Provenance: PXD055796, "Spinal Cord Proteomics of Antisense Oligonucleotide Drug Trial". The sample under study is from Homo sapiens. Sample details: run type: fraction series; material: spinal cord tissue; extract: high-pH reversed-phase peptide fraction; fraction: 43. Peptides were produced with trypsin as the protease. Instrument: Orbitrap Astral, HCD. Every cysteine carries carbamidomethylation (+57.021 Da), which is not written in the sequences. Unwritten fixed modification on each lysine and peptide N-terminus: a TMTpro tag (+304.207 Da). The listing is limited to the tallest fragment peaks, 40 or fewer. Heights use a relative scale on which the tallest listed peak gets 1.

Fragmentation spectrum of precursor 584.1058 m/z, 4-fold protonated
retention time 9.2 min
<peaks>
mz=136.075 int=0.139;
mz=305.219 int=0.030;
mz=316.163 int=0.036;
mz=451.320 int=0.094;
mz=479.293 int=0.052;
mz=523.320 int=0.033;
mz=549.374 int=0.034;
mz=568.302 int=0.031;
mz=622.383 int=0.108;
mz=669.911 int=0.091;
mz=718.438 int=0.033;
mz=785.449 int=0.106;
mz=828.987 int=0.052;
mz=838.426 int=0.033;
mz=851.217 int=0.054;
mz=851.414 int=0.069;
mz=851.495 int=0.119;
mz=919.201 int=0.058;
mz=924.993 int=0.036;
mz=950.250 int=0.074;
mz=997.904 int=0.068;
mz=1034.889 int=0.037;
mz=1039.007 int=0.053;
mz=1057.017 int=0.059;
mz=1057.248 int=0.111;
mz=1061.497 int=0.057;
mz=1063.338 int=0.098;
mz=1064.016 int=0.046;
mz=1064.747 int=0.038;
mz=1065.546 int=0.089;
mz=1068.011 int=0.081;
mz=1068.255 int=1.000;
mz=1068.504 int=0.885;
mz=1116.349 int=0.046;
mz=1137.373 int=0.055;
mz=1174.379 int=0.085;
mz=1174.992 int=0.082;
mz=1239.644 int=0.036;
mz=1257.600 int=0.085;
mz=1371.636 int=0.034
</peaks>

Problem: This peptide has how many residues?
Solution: Number of residues: 13.

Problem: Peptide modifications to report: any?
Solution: No, there is none to report.

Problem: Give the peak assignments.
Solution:
m/z 451.320: y(1) +K
m/z 669.911: y(7)^2
m/z 718.438: y(8)^2 +P
m/z 479.293: y(8)^3
m/z 523.320: b(2) +FA
m/z 622.383: b(3) +V
m/z 785.449: b(4) +Y
m/z 136.075: imm(Y)

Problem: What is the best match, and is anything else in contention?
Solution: FAVYLPPKAETGK (99%)

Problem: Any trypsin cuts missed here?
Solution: 1 missed, following K8.